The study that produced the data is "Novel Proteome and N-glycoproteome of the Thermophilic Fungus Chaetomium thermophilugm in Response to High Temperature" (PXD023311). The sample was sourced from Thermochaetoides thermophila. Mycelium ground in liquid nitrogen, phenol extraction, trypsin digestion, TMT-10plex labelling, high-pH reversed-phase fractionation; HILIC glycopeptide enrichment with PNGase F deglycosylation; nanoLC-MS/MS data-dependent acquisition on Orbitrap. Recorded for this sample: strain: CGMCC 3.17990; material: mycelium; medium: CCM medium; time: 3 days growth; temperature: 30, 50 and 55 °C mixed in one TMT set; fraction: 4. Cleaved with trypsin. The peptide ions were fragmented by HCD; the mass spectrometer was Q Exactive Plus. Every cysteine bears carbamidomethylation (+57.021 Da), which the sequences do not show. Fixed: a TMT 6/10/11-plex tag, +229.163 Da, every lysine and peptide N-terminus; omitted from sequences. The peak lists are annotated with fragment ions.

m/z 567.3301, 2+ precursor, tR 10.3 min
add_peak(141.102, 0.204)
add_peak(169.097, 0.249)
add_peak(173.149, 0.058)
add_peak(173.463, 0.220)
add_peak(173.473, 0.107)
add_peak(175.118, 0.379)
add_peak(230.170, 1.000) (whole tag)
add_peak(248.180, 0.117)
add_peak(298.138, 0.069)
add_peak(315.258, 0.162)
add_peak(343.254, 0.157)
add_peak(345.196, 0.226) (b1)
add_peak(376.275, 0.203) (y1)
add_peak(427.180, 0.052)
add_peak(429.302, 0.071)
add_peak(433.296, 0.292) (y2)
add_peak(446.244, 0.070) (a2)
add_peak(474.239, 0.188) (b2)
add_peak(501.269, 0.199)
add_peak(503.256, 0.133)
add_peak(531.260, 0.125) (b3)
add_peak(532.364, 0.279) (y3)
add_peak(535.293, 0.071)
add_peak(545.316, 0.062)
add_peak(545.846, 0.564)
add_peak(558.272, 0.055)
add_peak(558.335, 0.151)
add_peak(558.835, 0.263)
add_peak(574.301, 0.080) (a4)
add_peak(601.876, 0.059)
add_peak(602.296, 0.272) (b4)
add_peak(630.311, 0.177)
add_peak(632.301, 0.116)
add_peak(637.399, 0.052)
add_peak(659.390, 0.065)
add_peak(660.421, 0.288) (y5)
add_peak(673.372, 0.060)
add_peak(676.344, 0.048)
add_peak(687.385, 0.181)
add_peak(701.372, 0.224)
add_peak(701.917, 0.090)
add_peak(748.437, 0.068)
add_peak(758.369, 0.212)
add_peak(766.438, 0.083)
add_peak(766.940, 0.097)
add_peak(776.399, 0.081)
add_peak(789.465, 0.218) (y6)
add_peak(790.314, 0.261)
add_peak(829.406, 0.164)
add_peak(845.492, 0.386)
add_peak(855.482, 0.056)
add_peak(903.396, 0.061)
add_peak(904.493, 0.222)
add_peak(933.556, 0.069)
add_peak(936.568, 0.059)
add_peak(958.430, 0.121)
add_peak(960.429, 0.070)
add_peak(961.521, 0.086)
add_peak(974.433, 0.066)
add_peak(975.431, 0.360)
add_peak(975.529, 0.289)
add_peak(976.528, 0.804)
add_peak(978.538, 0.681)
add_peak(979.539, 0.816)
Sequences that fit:
1. DEGAVGK (99%)
Error: -3.3 ppm
Intensity explained: 25%
Cleavages seen: 6 of 6
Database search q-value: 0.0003
Observed mass: 1132.646 Da